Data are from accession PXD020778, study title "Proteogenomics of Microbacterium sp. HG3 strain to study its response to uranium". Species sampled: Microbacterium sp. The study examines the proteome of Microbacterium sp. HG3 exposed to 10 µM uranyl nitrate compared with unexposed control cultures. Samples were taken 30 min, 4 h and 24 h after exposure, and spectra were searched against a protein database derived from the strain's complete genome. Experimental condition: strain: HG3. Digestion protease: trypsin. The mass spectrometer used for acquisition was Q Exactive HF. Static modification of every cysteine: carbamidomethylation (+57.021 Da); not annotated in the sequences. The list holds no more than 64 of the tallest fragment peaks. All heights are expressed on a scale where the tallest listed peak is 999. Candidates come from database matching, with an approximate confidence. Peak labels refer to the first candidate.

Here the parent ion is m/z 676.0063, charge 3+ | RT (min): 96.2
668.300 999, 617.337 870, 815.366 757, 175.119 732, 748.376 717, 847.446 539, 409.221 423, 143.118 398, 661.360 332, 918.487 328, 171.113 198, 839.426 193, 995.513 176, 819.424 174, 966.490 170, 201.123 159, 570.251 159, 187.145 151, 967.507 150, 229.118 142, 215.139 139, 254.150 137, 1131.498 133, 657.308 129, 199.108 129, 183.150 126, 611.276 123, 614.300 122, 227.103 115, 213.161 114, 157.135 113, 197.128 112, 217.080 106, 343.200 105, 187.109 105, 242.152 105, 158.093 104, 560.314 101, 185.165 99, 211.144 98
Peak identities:
158.093 y(1)-NH3
175.119 y(1)
187.145 a(2)
197.128 b(2)-H2O
215.139 b(2)
242.152 internal-GIA
254.150 b(3)-H2O
343.200 internal-TGIA
409.221 y(3)
611.276 y(5)
657.308 internal-PTEITD
668.300 y(6)
815.366 y(7)
Peptide candidates:
  LTGIAPTEITDVFGSDAYR (confidence 90%)
PTMs: none | Formula: C90H140N22O31 | Calculated mass: 2025.0055 Da | Precursor mass error: -4.1 ppm | Explained intensity: 40% | Backbone bonds with an ion: 6 of 18 | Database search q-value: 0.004
Probable co-eluting peptide: PEASANIGVVGLAVMGSNLAR [z=3] - b(2) 227.103, y(5) 560.314, b(6) 570.251, y(6) 617.337, y(7) 748.376, b(9) 839.426, y(8) 847.446, y(9) 918.487, b(11) 995.513